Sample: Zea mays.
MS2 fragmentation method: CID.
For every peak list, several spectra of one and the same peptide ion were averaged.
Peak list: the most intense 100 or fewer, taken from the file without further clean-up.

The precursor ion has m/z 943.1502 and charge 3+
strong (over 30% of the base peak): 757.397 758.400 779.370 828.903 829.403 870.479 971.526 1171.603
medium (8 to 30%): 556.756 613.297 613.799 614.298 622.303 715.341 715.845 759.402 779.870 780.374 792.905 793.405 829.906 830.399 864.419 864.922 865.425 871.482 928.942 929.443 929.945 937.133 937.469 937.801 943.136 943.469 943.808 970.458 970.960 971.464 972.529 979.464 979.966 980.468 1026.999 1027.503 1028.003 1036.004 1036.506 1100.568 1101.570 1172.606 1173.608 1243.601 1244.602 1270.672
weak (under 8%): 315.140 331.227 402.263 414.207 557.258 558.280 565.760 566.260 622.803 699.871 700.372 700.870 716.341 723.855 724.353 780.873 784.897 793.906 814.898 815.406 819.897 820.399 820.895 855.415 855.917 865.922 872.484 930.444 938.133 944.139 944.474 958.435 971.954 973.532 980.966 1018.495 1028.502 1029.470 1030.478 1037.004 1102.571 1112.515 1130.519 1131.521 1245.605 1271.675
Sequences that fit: {"KGADSVDGVEATIWQVAETLPEEALAK": "near certain, 99%"}
Modified residues: none; Chemical formula: C124H199N31O44; Matched intensity: 98%; Backbone bonds with an ion: 14 of 26; Order taken from the database: K1-V6, D7-E10, P21-E23, L25-K27
Fragment matches: 315.14 WQ internal; 331.23 y3; 402.26 y4; 414.21 WQV internal; 556.76 b12-H2O++; 557.26 b12-H2O++ iso1; 558.28 b6; 565.76 b12++; 566.26 b12++ iso1; 613.30 b13-H2O++; 613.80 b13-H2O++ iso1; 614.30 b13-H2O++ iso2; 622.30 b13++; 622.80 b13++ iso1; 699.87 y13++; 700.37 y13++ iso1; 700.87 y13++ iso2; 715.34 b14++; 715.85 b14++ iso1; 716.34 b14++ iso2; 757.40 y7; 758.40 y7 iso1; 759.40 y7 iso2; 779.37 b15++; 779.87 b15++ iso1; 780.37 b15++ iso2; 780.87 b15++ iso3; 792.91 y14++; 793.41 y14++ iso1; 793.91 y14++ iso2; 819.90 b16-H2O++; 820.40 b16-H2O++ iso1; 820.90 b16-H2O++ iso2; 828.90 b16++; 829.40 b16++ iso1; 829.91 b16++ iso2; 830.40 b16++ iso3; 855.42 b17-H2O++; 855.92 b17-H2O++ iso1; 864.42 b17++; 864.92 b17++ iso1; 865.43 b17++ iso2; 865.92 b17++ iso3; 870.48 y8; 871.48 y8 iso1; 872.48 y8 iso2; 928.94 b18++; 929.44 b18++ iso1; 929.95 b18++ iso2; 930.44 a10; 937.13 parent-H2O+++; 937.47 parent-H2O+++ iso1; 937.80 parent-H2O+++ iso2; 938.13 parent-H2O+++ iso3; 943.14 parent+++; 943.47 parent+++ iso1; 943.81 parent+++ iso2; 944.14 parent+++ iso3; 958.44 b10; 970.46 b19-H2O++; 970.96 b19-H2O++ iso1; 971.46 b19-H2O++ iso2; 971.53 y9; 971.95 b19-H2O++ iso3; 972.53 y9 iso1; 973.53 y9 iso2; 979.46 b19++; 979.97 b19++ iso1; 980.47 b19++ iso2; 980.97 b19++ iso3; 1027.00 b20-H2O++; 1027.50 b20-H2O++ iso1; 1028.00 b20-H2O++ iso2; 1028.50 b20-H2O++ iso3; 1029.47 b11; 1030.48 b11 iso1; 1036.00 b20++; 1036.51 b20++ iso1; 1037.00 b20++ iso2; 1100.57 y10; 1101.57 y10 iso1; 1102.57 y10 iso2; 1112.52 b12-H2O; 1130.52 b12; 1131.52 b12 iso1; 1171.60 y11; 1172.61 y11 iso1; 1173.61 y11 iso2; 1243.60 b13; 1244.60 b13 iso1; 1245.61 b13 iso2; 1270.67 y12; 1271.68 y12 iso1